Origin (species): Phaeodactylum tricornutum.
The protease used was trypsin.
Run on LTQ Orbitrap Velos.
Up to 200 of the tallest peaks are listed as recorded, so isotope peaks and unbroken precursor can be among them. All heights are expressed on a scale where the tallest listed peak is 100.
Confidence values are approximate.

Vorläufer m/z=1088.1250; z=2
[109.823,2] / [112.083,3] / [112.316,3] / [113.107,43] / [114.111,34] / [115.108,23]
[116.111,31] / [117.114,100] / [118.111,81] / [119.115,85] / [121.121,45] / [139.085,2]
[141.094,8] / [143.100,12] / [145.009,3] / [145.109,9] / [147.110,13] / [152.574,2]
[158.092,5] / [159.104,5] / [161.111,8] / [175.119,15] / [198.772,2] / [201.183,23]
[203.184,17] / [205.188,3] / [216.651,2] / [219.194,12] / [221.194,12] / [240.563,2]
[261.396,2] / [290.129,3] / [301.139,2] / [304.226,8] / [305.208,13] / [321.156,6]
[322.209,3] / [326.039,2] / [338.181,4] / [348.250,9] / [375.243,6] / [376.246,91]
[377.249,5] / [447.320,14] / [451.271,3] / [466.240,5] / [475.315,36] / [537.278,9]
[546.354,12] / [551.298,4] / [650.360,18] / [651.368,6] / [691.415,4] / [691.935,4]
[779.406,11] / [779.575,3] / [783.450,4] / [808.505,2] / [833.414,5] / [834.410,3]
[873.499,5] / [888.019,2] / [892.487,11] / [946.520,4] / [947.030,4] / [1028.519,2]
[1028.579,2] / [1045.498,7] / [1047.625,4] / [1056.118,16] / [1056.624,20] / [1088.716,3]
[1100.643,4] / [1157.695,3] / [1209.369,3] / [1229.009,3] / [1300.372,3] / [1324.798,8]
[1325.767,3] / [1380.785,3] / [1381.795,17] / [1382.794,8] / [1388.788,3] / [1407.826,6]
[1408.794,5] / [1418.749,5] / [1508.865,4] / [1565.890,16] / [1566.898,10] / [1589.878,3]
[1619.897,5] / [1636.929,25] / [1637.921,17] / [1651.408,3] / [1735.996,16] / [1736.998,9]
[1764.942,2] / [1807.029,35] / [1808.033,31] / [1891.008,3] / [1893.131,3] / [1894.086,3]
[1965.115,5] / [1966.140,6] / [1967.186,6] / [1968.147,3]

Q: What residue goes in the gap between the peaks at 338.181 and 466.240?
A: Measured gap 128.059 versus residue mass 128.059: a match to glutamine (Q).

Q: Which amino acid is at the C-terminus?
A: Residue: arginine (R).

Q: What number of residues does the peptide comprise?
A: It has 14 residues.

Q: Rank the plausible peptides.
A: [iTRAQ8plex]-AVAGTM[Oxidation]K[iTRAQ8plex]LELAQYR - 99%

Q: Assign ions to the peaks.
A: 113.107 (reporter ion), 114.111 (reporter ion), 115.108 (reporter ion), 116.111 (reporter ion), 117.114 (reporter ion), 118.111 (reporter ion), 119.115 (reporter ion), 121.121 (reporter ion), 158.092 (y1-NH3), 175.119 (y1), 321.156 (y2-NH3), 338.181 (y2), 348.250 (a1), 376.246 (b1), 377.249 (b1 M+1), 447.320 (a2), 466.240 (y3), 475.315 (b2), 537.278 (y4), 546.354 (b3), 650.360 (y5), 651.368 (y5 M+1), 779.406 (y6), 892.487 (y7), 1056.118 (precursor-CH4SO 2+), 1056.624 (precursor-CH4SO 2+ M+1), 1324.798 (y8), 1407.826 (y9-CH4SO), 1508.865 (b9-NH3), 1565.890 (y11-CH4SO), 1566.898 (y11-CH4SO M+1), 1636.929 (y12-CH4SO), 1637.921 (y12-CH4SO M+1), 1735.996 (y13-CH4SO), 1736.998 (y13-CH4SO M+1)

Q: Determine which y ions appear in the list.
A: y1, y2, y3, y4, y5, y6, y7 and y8.

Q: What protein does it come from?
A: ATP synthase subunit alpha (PTTT1_LOCUS15819, A0A8J9S2W4), residues 397 to 410 (other genes whose proteins hold it: 1).

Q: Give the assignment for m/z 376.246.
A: At m/z 376.246: b1, corresponding to the first residue (A), charge 1+.